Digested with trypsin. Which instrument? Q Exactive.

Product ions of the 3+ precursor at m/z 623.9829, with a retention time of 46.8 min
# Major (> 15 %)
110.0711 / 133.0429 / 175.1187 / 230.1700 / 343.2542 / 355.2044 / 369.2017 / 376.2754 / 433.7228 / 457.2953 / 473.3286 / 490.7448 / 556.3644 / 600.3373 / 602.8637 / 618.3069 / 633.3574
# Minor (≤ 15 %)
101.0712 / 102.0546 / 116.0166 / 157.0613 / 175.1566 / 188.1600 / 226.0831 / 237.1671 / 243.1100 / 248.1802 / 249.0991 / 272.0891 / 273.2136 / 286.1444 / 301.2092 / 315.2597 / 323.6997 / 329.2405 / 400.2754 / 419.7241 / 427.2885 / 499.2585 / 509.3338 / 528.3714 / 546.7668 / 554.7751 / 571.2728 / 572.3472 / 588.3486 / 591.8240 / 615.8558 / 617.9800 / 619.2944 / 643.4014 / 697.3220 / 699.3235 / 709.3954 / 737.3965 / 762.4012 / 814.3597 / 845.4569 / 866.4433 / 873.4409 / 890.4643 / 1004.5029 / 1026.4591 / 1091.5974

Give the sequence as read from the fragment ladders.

Charge 3+ and m/z 623.9829 put the neutral mass of the precursor at 1868.927 Da.

The y series is read from the C-terminus and starts from water plus a proton (19.018):
y1 376.2754: +357.2576 = K(+229.16)
y2 473.3286: +97.0532 = P
y3 633.3574: +160.0288 = C(+57.02)
y4 762.4012: +129.0438 = E
y5 890.4643: +128.0631 = Q
y6 1004.5029: +114.0386 = N
From the final y ion to the whole peptide (MH+): 865.43 = residues not identified by this step

Reading the b ions from the N-terminus, with a proton (1.007) as the start:
b1 343.2542: +342.2469 = L/I with the terminal +229.16
b3 600.3373: +257.0831 = a mass that would fit C(+57.02) + P, or E + Q
b4 737.3965: +137.0592 = H
b5 866.4433: +129.0468 = E

That gives (tmt)-L[257.0831 Da]HENQEC(cam)PK(tmt); these steps do not settle the rest. Mass does not tell L from I, so L stands for either.

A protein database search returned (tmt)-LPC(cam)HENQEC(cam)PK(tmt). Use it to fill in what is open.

257.0831: PC(cam), 257.083 by calculation
Calculated mass 1868.928 Da; observed 1868.927 Da.

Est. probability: 0.99
Annotation:
110.0711 → H immonium
230.1700 → tag ion
473.3286 → y2
600.3373 → b3
433.7228 → b5++
343.2542 → b1
490.7448 → b6++
633.3574 → y3
376.2754 → y1
369.2017 → b4++
133.0429 → C(cam) immonium
618.3069 → prec-NH3+++
762.4012 → y4
619.2944 → b8++
554.7751 → b7++
737.3965 → b4
572.3472 → a3
1004.5029 → y6
102.0546 → E immonium
315.2597 → a1
617.9800 → prec-H2O+++
237.1671 → y2++
101.0712 → Q immonium
243.1100 → int. NQ
890.4643 → y5
866.4433 → b5
873.4409 → y5-NH3